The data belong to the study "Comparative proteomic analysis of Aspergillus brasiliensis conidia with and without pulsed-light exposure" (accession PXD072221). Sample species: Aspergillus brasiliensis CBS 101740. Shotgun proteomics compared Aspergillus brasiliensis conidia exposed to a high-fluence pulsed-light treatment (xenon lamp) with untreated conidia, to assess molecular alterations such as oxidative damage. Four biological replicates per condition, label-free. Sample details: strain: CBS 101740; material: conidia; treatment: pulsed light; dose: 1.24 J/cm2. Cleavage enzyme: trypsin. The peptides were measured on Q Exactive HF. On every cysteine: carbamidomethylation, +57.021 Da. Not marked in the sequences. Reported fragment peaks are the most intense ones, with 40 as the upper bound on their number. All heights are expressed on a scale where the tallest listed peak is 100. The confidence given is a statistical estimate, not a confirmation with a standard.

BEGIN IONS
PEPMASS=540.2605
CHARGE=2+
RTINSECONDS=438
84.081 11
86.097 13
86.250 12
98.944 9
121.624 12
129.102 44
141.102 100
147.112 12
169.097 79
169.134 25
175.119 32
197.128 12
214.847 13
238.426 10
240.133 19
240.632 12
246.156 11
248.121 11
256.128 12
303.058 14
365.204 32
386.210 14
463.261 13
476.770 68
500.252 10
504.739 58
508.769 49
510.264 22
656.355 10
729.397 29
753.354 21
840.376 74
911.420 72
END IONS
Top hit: APASNETYAR - very strong, 99%
Mods: none | Theoretical neutral mass: 1078.5043 Da | Matched intensity: 54% | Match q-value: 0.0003
Labelled peaks: {"141.102": "a(2)", "169.097": "b(2)", "175.119": "y(1)", "240.133": "b(3)", "246.156": "y(2)", "256.128": "internal PAS", "504.739": "y(9)++", "510.264": "y(4)", "753.354": "y(6)", "840.376": "y(7)", "911.420": "y(8)"}